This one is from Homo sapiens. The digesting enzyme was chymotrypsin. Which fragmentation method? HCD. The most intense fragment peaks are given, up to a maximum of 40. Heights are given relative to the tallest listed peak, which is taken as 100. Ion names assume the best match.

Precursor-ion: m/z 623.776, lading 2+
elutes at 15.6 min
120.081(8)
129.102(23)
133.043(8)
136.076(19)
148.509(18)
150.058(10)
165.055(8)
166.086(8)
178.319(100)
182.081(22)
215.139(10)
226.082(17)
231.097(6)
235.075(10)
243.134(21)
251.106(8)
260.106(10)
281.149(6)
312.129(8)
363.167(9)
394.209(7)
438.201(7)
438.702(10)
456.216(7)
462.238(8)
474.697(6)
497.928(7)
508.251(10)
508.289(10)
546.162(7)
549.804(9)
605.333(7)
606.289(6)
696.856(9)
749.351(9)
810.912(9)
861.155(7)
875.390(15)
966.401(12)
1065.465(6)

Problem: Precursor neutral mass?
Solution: The expression (m/z − 1.00728) × 2 evaluates to 1245.537 Da.

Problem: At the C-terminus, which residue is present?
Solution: Tyrosine, symbol Y.

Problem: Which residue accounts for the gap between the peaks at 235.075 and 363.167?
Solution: The residue matching the gap of 128.092 is lysine (K), residue mass 128.095.

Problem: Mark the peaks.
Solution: 182.08 y1 | 281.15 y2 | 235.08 b2 | 363.17 b3 | 462.24 b4 | 749.35 b7 | 966.40 b9 | 1065.47 b10 | 474.70 b9-H2O²⁺ | 133.04 immonium C(cam) | 136.08 immonium Y

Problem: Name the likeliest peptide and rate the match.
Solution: SM[+15.9949]KVTGEGC[+57.0215]VY (confidence 99%)

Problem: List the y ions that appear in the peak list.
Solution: y1 and y2.